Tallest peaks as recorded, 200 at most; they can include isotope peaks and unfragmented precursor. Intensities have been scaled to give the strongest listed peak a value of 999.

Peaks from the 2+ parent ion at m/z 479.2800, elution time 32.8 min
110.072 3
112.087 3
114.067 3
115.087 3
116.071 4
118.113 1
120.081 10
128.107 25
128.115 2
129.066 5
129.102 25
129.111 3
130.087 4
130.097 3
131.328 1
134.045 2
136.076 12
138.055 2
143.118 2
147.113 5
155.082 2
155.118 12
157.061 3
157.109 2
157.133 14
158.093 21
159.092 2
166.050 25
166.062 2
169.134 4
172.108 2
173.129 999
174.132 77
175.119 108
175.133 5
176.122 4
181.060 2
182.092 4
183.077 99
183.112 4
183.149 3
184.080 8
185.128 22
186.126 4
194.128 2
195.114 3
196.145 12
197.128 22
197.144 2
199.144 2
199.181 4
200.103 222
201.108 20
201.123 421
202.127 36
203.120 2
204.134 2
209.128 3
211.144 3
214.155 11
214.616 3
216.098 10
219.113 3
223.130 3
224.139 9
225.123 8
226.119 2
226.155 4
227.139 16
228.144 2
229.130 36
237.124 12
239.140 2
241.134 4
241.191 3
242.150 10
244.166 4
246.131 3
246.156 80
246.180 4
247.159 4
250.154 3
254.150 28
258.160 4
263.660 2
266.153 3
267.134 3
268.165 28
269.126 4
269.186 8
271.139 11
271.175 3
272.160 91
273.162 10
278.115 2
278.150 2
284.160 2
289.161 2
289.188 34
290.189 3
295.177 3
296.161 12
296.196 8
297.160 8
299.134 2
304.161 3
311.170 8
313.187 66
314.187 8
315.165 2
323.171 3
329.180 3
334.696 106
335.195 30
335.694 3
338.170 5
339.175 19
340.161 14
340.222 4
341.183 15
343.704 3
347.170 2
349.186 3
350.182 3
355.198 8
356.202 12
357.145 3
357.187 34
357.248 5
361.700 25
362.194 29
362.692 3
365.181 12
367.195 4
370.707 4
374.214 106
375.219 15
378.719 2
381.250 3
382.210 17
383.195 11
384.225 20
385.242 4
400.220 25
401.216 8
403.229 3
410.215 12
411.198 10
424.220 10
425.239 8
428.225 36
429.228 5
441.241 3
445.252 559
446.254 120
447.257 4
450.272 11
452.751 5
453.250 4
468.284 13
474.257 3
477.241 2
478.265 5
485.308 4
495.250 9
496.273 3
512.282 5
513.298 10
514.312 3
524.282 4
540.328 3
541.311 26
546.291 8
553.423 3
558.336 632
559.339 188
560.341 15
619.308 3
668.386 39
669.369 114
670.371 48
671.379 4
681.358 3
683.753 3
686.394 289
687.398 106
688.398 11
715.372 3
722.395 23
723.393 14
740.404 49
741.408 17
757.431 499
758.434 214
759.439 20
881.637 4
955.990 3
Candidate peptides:
  SLAQLAQAR - fairly high
Chemical formula: C40H72N14O13 | Mass error: +5.3 ppm | Explained intensity: 83% | Bonds covered: 7 of 8 | Neutral mass: 956.545 Da | Stretches of unproven order: S1-L2
Marked peaks:
112.09	immonium R-NH3
157.11	y1-H2O
157.13	internal LA-CO
158.09	y1-NH3
172.11	internal AQ-CO
173.13	a2
174.13	a2 M+1
175.12	y1
176.12	y1 M+1
183.11	b2-H2O
185.13	internal LA
200.10	internal AQ
201.11	internal AQ M+1
201.12	b2
202.13	b2 M+1
214.16	internal QL-CO
214.62	y4-NH3++
223.13	y4++
228.14	y2-H2O
229.13	y2-NH3
242.15	internal QL
244.17	a3
246.16	y2
247.16	y2 M+1
254.15	b3-H2O
271.14	internal AQA
272.16	b3
273.16	b3 M+1
313.19	internal LAQ
314.19	internal LAQ M+1
343.70	y6++
356.20	y3-H2O
357.19	y3-NH3
370.71	y7-NH3++
374.21	y3
375.22	y3 M+1
382.21	b4-H2O
383.20	b4-NH3
384.23	internal AQLA
400.22	b4
428.23	y4-NH3
429.23	y4-NH3 M+1
445.25	y4
446.25	y4 M+1
447.26	y4 M+2
485.31	a5
496.27	b5-NH3
513.30	b5
541.31	y5-NH3
558.34	y5
559.34	y5 M+1
560.34	y5 M+2
669.37	y6-NH3
670.37	y6-NH3 M+1
671.38	y6-NH3 M+2
686.39	y6
687.40	y6 M+1
688.40	y6 M+2
740.40	y7-NH3
741.41	y7-NH3 M+1
757.43	y7
758.43	y7 M+1
759.44	y7 M+2

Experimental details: Organism(s): Homo sapiens. Fragmentation = HCD.